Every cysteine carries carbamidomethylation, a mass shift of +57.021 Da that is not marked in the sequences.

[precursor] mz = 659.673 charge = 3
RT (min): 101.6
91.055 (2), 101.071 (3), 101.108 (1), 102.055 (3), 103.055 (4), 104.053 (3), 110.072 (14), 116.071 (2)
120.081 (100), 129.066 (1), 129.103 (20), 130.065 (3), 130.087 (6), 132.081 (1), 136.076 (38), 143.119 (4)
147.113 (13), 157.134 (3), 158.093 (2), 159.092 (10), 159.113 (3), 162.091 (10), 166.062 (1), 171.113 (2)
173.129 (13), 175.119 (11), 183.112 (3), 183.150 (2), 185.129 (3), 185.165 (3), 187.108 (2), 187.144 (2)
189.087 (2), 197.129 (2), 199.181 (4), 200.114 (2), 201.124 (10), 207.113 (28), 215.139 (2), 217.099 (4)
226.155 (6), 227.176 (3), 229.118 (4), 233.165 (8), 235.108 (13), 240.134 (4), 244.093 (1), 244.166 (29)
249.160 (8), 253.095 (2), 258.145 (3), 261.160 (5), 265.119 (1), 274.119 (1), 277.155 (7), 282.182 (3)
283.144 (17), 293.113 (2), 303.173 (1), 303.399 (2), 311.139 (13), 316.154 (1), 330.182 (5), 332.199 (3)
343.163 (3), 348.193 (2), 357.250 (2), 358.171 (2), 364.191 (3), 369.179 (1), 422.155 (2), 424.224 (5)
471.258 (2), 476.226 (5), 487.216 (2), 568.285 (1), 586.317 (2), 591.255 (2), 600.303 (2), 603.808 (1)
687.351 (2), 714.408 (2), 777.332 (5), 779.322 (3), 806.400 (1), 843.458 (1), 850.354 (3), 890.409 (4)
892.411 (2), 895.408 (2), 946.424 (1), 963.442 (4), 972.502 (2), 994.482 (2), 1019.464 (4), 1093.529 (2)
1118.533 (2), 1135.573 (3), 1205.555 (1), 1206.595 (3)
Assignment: FSIYFLAYEEKNDIPK (99%)
Backbone bonds with an ion: 11 of 15; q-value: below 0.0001; Protein: Lactoylglutathione lyase (GLO1, A0ABI7ZTF7); Taxon: Felis catus; Observed mass: 1975.997 Da
Ion assignments:
101.11,Imm-K
102.06,Imm-E
120.08,Imm-F
129.10,y(1)-18
130.09,y(1)-17
136.08,Imm-Y
147.11,y(1)
157.13,int(LA-28)
173.13,int(SI-28)
183.11,int(SI-18)
185.13,int(LA)
201.12,int(SI)
207.11,a(2)
217.10,b(2)-18
226.16,y(2)-18
229.12,int(DI)
233.17,int(FL-28)
235.11,b(2)
240.13,int(EK-18)
244.17,y(2)
249.16,int(IY-28)
258.15,int(EK)
261.16,int(FL)
265.12,int(YE-28)
277.16,int(IY)
283.14,int(YF-28)
293.11,int(YE)
311.14,int(YF)
330.18,b(3)-18
332.20,int(FLA)
343.16,int(NDI)
348.19,b(3)
357.25,y(3)
358.17,int(KND)
422.16,int(YEE)
424.22,int(IYF)
471.26,int(KNDI)
487.22,int(EKND)
568.29,y(9)^2
586.32,y(5)
603.81,y(10)^2
687.35,b(11)-18^2
714.41,y(6)
806.40,y(13)-18^2
843.46,y(7)
972.50,y(8)
1118.53,y(9)-17
1135.57,y(9)
1206.60,y(10)

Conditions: The analysed material came from Felis catus. Sample details: material: brain tissue; health: healthy. Digestion protease: trypsin. How were the spectra acquired? On Q Exactive HF, using HCD.